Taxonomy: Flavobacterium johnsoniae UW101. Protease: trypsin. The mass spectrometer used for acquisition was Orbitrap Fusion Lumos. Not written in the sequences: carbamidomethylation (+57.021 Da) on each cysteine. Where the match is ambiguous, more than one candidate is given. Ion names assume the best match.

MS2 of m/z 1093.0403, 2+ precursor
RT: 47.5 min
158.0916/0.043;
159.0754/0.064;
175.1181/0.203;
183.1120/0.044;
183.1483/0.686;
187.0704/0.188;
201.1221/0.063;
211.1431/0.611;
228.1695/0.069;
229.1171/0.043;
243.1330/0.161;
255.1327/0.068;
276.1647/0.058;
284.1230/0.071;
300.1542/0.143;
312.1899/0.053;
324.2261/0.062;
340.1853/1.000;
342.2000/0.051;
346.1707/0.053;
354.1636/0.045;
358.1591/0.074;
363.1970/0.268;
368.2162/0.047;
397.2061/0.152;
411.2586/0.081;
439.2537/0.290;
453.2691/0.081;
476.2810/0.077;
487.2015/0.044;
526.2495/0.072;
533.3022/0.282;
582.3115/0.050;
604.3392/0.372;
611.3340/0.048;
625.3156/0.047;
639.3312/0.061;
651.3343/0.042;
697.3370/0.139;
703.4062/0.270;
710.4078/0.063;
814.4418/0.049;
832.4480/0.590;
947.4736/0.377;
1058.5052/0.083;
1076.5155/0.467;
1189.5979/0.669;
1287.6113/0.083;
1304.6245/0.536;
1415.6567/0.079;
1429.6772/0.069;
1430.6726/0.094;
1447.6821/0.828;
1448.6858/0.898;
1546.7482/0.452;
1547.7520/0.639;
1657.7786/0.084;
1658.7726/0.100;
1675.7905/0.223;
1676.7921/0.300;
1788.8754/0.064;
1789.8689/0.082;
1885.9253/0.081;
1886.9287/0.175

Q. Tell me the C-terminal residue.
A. Arginine, symbol R.

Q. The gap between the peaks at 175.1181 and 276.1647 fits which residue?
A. A gap of 101.0466 fits threonine (T), residue mass 101.0477.

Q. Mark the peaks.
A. 340.19 -> internal ELP, 1448.69 -> y13 iso1, 1447.68 -> y13, 183.15 -> internal LP-CO, 1189.60 -> y11, 1547.75 -> y14 iso1, 211.14 -> internal LP, 832.45 -> y8, 1304.62 -> y12, 1076.52 -> y10, 1546.75 -> y14, 947.47 -> y9, 604.34 -> y6, 1676.79 -> y15 iso1, 439.25 -> internal PLEV, 533.30 -> y5, 703.41 -> y7, 363.20 -> y3, 1675.79 -> y15, 175.12 -> y1, 187.07 -> b2, 1886.93 -> y17 iso1, 243.13 -> internal EL, 397.21 -> b4, 300.15 -> b3, 697.34 -> internal PLEVE[+14.0157]D, 1658.77 -> y15-NH3, 1430.67 -> y13-H2O iso1, 1657.78 -> y15-H2O, 1058.51 -> y10-H2O, 1789.87 -> y16 iso1, 1885.93 -> y17, 453.27 -> internal ELPL, 476.28 -> y4, 358.16 -> internal VE[+14.0157]D, 1429.68 -> y13-H2O, 1788.88 -> y16, 159.08 -> a2, 201.12 -> internal LS, 324.23 -> internal LPL, 639.33 -> b6, 276.16 -> y2, 346.17 -> y3-NH3, 342.20 -> internal LEV, 582.31 -> internal PLEVE[+14.0157], 814.44 -> y8-H2O, 611.33 -> a6, 487.20 -> internal EVE[+14.0157]D, 183.11 -> internal LS-H2O, 158.09 -> y1-NH3, 229.12 -> internal EV

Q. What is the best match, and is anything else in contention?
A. GELPLEVE[+14.0157]DLEDEVAGLSTR
Confidence: 90%

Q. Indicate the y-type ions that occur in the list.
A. y1, y2, y3, y4, y5, y6, y7, y8, y9, y10, y11, y12, y13, y14, y15, y16 and y17.

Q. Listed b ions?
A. b2, b3, b4 and b6.

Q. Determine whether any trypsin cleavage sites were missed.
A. Zero.